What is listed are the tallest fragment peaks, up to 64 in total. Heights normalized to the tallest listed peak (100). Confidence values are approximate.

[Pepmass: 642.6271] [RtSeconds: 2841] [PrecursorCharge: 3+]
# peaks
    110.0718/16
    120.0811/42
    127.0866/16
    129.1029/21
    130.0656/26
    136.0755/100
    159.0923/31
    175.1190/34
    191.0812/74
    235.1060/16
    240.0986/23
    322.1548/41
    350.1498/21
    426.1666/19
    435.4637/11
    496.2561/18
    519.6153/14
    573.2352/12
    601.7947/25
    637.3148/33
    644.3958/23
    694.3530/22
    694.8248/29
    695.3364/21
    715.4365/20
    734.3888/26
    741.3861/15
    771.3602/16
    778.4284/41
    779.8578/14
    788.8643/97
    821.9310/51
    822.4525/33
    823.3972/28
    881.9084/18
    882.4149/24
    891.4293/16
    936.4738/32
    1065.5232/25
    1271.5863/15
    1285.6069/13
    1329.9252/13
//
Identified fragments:
y1 +R: 175.1190
y6: 694.3530
y7 +E: 823.3972
y8 +I: 936.4738
y9 +E: 1065.5232
y10^2+ +H: 601.7947
y11^2+ +A: 637.3148
y12^2+ +N(deam): 694.8248
y14^2+ +ST: 788.8643
y15^2+ +W: 881.9084
b2 +YW: 350.1498
y14-18^2+: 779.8578
a2: 322.1548
H immonium: 110.0718
F immonium: 120.0811
Y immonium: 136.0755
W immonium: 159.0923
y15^2+ 13C: 882.4149
Likeliest peptide: YWSTN(deam)AHEIEGTVFDR
P(correct): 98%
Lower-ranked matches: none in contention
Mods: deamidation on N5; Elemental formula: C86H120N22O29; Calculated mass: 1924.8592 Da; Mass error: +0.2 ppm; Intensity explained: 54%; Bond coverage: 10 of 15; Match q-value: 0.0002; Protein: Oxysterol-binding protein-related protein 3 (OSBPL3, Q9H4L5); Organism: Homo sapiens; Measured neutral mass: 1924.859 Da; Order not shown by the fragments: S3-T4, G11-D15

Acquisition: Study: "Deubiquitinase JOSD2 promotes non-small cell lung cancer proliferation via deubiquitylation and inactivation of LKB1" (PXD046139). Sample organism: Homo sapiens. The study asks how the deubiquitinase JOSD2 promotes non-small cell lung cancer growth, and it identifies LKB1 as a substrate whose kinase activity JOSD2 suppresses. Recorded for this sample: material: cell lysate affinity pull-down. Proteins were digested with trypsin. The instrument in this experiment was Q Exactive Plus; ions were fragmented by HCD.